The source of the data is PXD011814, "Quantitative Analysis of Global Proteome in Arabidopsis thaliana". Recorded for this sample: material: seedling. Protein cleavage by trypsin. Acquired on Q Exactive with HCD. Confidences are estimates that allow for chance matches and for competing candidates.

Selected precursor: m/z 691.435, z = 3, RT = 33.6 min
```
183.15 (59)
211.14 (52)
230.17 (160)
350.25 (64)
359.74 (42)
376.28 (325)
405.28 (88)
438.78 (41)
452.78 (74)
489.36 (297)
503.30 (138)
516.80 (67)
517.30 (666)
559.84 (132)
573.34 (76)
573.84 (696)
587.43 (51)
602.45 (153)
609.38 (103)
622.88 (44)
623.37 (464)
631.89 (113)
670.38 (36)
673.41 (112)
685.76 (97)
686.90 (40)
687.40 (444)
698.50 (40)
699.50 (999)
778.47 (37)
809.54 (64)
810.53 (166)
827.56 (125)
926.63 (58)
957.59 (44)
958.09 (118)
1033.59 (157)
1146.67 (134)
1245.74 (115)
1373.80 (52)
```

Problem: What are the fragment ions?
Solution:
m/z 699.50: y4
m/z 573.84: b5++
m/z 517.30: b4++
m/z 623.37: b6++
m/z 687.40: b7++
m/z 376.28: y1
m/z 489.36: y2
m/z 810.53: y5-NH3
m/z 230.17: cleaved tag
m/z 1033.59: b4
m/z 602.45: y3
m/z 1146.67: b5
m/z 827.56: y5
m/z 1245.74: b6
m/z 685.76: prec-NH3+++
m/z 452.78: b3++
m/z 350.25: y4++
m/z 183.15: int. PL-CO
m/z 926.63: y6
m/z 211.14: int. PL
m/z 1373.80: b7
m/z 587.43: b1
m/z 359.74: b2++

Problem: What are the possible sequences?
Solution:
* [TMT6plex]-K[TMT6plex]MWELVQPLLK[TMT6plex] (prob. 99%)

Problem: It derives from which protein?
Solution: Nucleic acid-binding, OB-fold-like protein (F24G16.250, Q9M1X8), residues 231 to 241.